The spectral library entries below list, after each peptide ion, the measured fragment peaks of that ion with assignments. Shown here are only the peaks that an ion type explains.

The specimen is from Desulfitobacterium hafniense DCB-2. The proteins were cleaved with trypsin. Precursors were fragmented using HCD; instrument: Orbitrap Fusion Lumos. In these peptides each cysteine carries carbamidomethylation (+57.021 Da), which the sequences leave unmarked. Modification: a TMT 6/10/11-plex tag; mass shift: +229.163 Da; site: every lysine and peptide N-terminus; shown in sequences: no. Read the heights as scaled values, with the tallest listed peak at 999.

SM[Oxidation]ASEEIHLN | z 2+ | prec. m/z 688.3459
102.056/44 <imm E>
110.072/999 <imm H>
133.062/40 <y_1>
229.120/33 <y_2-NH3>
230.172/137 <cleaved tag>
246.147/38 <y_2>
289.210/77 <a_1>
317.205/61 <b_1>
346.127/15 <internal SEE>
364.237/18 <internal IHL>
366.180/20 <y_3-NH3>
380.196/15 <internal EIH>
383.207/92 <y_3>
400.243/40 <b_2-CH4SO>
464.242/31 <b_2>
471.280/51 <b_3-CH4SO>
507.284/17 <a_3>
558.313/63 <b_4-CH4SO>
622.312/34 <b_4>
751.355/109 <b_5>
816.400/503 <b_6-CH4SO>
852.403/63 <a_6>
880.398/343 <b_6>
929.485/182 <b_7-CH4SO>
965.488/41 <a_7>
993.483/131 <b_7>
Conf.: 0.99